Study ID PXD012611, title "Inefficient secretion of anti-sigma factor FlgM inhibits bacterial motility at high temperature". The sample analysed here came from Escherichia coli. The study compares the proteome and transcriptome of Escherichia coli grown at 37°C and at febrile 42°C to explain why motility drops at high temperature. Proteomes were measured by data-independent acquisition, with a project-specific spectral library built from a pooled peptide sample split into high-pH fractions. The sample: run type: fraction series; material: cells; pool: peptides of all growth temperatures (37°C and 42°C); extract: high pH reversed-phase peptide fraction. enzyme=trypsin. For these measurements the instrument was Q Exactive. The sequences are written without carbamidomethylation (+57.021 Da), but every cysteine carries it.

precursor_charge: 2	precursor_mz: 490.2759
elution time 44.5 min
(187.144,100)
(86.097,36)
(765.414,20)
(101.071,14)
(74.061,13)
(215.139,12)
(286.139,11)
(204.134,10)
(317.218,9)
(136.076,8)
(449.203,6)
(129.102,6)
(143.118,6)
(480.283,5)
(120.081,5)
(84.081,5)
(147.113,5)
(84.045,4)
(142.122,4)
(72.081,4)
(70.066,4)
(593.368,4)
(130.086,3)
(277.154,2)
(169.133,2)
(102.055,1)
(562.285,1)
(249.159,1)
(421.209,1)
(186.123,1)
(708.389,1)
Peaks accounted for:
ion	m/z
y1	147.113
y2	204.134
y3	317.218
y4	480.283
y5	593.368
y6	708.389
y7	765.414
b2	215.139
y1-H2O	129.102
y1-NH3	130.086
y2-H2O	186.123
a1	74.061
a2	187.144
int(IY-CO)	249.159
int(IY)	277.154
int(LGD)	286.139
int(GDIY)	449.203
immonium K-NH3	84.081
immonium L/I	86.097
immonium Y	136.076
ID: TLGDIYLGK - 99%
Modified residues: none
Precursor mass error: -1.4 ppm
Share of listed intensity explained: 85%
Taxon: Escherichia coli
Neutral mass: 978.537 Da
Order not fixed by the main ion series: T1-L2